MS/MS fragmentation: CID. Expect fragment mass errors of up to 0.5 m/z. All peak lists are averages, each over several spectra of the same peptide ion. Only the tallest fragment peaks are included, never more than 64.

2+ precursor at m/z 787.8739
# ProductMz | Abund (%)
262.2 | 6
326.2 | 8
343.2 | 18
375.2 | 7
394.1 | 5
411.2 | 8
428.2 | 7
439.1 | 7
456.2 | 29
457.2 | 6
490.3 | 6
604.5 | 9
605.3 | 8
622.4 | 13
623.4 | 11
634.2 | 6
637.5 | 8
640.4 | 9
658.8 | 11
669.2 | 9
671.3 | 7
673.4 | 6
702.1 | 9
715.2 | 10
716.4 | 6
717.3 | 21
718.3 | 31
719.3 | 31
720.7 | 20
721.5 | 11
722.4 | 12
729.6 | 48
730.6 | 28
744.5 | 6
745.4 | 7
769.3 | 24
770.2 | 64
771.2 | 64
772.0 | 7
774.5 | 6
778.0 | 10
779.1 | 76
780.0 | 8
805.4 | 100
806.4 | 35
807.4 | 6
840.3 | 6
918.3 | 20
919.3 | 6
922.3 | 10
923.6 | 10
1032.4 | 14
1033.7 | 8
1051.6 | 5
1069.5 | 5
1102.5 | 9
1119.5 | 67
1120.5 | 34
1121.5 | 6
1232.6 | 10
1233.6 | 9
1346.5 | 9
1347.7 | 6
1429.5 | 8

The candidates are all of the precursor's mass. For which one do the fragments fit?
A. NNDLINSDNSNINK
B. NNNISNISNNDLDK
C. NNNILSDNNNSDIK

NNNISNISNNDLDK (B). Matched b and y ions by option: 5 for A, 16 for B and 10 for C.

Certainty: 99%
Marked peaks:
262.2: y2
326.2: b3-NH3
343.2: b3
375.2: y3
428.2: a4
439.1: b4-NH3
456.2: b4
457.2: b4 13C
490.3: y4
604.5: y5
640.4: b6-NH3
718.3: y6
770.2: b7
779.1: precursor-H2O²⁺
805.4: y7
806.4: y7 13C
840.3: b8-NH3
918.3: y8
919.3: y8 13C
1032.4: y9
1102.5: y10-NH3
1119.5: y10
1120.5: y10 13C
1232.6: y11
1233.6: y11 13C
1346.5: y12
1347.7: y12 13C